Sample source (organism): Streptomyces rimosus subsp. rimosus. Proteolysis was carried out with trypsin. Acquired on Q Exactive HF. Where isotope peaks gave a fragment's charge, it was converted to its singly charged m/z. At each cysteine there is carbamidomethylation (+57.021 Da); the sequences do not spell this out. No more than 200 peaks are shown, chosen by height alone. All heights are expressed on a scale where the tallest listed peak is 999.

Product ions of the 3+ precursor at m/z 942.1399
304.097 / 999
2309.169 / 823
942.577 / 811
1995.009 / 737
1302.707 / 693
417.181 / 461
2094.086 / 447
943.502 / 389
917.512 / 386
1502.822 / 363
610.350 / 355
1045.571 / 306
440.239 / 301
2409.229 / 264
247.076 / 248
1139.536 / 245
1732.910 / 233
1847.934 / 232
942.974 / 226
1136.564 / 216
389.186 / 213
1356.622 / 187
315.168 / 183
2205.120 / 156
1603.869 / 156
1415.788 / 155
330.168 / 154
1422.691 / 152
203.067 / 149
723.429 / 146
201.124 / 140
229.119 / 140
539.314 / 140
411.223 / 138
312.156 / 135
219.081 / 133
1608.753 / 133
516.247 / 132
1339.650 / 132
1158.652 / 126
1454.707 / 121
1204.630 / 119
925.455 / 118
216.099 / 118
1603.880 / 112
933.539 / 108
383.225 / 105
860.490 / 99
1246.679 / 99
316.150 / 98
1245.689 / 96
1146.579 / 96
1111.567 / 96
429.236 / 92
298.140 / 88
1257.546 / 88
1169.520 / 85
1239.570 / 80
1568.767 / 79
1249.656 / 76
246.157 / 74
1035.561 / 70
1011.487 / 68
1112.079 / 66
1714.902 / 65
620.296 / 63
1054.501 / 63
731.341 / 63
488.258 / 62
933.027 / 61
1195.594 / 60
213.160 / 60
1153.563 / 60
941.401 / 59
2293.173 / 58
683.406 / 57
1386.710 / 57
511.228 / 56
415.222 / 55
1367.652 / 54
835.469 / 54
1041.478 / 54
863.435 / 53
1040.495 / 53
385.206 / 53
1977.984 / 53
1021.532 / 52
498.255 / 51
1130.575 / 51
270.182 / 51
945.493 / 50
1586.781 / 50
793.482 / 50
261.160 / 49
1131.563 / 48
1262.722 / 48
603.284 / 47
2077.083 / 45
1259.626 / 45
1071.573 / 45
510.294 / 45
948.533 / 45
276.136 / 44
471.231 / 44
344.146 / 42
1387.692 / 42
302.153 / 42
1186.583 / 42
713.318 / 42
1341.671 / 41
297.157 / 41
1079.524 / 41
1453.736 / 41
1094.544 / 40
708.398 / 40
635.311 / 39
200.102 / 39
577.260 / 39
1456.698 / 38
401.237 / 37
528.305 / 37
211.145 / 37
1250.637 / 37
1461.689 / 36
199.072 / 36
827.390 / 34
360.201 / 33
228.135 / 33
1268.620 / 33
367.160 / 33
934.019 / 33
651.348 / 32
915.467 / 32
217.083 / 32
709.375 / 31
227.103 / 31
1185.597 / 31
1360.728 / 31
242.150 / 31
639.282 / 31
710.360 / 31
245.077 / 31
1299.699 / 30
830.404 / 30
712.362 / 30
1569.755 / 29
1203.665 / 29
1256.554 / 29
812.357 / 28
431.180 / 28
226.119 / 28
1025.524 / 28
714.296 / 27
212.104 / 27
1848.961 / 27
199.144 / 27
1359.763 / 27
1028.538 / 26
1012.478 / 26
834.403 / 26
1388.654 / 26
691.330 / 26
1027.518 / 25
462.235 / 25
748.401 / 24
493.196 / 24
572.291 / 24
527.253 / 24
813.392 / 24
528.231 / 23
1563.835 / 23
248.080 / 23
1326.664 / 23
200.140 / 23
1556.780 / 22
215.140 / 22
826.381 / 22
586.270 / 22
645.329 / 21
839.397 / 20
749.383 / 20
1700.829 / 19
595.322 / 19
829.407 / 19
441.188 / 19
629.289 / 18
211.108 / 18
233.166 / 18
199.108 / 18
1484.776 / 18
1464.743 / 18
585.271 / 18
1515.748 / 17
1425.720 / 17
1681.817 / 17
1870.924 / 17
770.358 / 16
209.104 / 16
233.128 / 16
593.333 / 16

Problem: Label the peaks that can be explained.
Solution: y2 246.157, y4 440.239, y5 539.314, y6 610.350, y7 723.429, y8 860.490, y9 917.512, y10 1045.571, y11 1158.652, y12 1245.689, y13 1302.707, y14 1415.788, y14^2 708.398, y15 1502.822, y16 1603.869, y17 1732.910, y18 1847.934, y19 1995.009, y20 2094.086, y21^2 1111.567, y22 2309.169, y23^2 1204.630, b2 247.076, b3 304.097, b4 417.181, b5 516.247, b6 603.284, b7 731.341, b8 830.404, y6-17^2 297.157, y10-17 1028.538, y17-18 1714.902, y18-18^2 915.467, y19-17 1977.984, y20-17 2077.083, y21-17 2205.120, y22-17^2 1146.579, b6-18 585.271, b8-17 813.392, a2 219.081, a4 389.186, a5 488.258, internal QV-28 200.140, internal SL 201.124, internal HA 209.104, internal LV 213.160, internal SQ 216.099, internal DE-28 217.083, internal QV 228.135, internal LQ 242.150, internal DE 245.077, internal GLV 270.182, internal MGL 302.153, internal VSQ 315.168, internal SQVF 462.235, internal FDET 493.196, b2 M+1 248.080

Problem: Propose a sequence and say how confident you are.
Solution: DMGLVSQVFDETSLGSLQGHIAVGHAR
How sure: 0.98
Runners-up: none

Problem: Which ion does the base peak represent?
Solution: That peak, m/z 304.097, is b3: the first 3 residues (DMG), charge 1+.

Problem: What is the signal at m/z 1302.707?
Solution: At m/z 1302.707 the ion is y13, which denotes the last 13 residues (GSLQGHIAVGHAR), charge 1+.

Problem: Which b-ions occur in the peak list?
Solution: b2, b3, b4, b5, b6, b7 and b8.